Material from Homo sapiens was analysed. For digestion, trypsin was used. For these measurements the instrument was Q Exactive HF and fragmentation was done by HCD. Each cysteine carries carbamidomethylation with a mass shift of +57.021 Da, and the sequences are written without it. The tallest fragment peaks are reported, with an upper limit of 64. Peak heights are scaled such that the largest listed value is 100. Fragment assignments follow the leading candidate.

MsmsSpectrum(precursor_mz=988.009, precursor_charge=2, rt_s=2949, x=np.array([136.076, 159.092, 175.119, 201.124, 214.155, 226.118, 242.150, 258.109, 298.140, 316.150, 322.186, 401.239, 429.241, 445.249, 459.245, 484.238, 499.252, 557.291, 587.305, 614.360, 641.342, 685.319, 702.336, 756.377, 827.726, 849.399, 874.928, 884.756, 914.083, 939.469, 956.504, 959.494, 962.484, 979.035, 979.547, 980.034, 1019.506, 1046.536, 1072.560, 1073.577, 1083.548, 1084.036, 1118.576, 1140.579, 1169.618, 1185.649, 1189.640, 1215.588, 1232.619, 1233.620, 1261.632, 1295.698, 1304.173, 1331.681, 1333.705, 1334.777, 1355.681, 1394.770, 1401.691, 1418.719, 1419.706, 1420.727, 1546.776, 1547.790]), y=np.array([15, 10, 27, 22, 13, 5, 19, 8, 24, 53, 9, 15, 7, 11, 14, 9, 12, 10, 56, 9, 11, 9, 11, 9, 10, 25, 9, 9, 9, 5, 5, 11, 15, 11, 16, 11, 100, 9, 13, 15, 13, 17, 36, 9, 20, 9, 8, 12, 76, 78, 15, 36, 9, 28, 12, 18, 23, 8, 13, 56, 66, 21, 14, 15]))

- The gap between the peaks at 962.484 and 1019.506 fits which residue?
  Peak-to-peak difference 57.022; matches glycine (G), residue mass 57.021.

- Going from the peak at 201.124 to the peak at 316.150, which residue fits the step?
  The spacing comes out at 115.026. That corresponds to aspartate (D), residue mass 115.027.

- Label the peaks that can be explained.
  y1 at 175.119 | b2 at 201.124 | internal-LQ-CO at 214.155 | internal-LQ at 242.150 | b3-H2O at 298.140 | b3 at 316.150 | y2 at 322.186 | y3 at 459.245 | b5 at 557.291 | y4 at 587.305 | y5 at 702.336 | y6 at 849.399 | b9-NH3 at 939.469 | b9 at 956.504 | y7 at 962.484 | y8 at 1019.506 | y9 at 1118.576 | y10-NH3 at 1215.588 | y10 at 1232.619 | y10 13C at 1233.620 | y11 at 1331.681 | y12-NH3 at 1401.691 | y12 at 1418.719 | y13 at 1546.776 | y13 13C at 1547.790

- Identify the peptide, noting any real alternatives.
  - LSDLQSVNVGLFDQHFR (0.99)

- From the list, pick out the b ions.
  b2, b3, b5 and b9.